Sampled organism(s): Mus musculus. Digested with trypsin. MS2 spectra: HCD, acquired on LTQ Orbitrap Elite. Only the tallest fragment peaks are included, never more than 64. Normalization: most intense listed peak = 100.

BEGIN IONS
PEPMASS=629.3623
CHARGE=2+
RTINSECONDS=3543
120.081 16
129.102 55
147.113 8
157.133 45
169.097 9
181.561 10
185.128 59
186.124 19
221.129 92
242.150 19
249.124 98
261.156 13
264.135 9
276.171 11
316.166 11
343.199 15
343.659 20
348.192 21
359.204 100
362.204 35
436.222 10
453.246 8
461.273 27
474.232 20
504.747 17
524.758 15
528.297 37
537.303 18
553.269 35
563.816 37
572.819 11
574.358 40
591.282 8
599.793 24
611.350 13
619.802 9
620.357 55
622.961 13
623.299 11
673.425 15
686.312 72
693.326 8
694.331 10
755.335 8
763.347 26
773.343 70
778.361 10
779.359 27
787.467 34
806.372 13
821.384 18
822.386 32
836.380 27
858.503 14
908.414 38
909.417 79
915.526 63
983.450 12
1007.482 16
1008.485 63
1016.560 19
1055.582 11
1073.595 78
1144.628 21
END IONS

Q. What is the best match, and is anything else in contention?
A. IAGTGANVIVTGGK
ID confidence: 99%
Close rivals: none found

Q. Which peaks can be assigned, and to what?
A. y1 = 147.113 | y3 = 261.156 | y4 = 362.204 | y5 = 461.273 | y6 = 574.358 | y7 = 673.425 | y8 = 787.467 | y9 = 858.503 | y10 = 915.526 | y12 = 1073.595 | y12++ = 537.303 | y13 = 1144.628 | y13++ = 572.819 | b2 = 185.128 | b3 = 242.150 | b4 = 343.199 | y1-H2O = 129.102 | y2-H2O = 186.124 | y12-H2O = 1055.582 | y12-H2O++ = 528.297 | y13-H2O++ = 563.816 | b6-H2O = 453.246 | a2 = 157.133 | prec-H2O++ = 620.357

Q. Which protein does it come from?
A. T-complex protein 1 subunit theta (Cct8, P42932), residues 283 to 296; it is shared, with other genes numbering 1.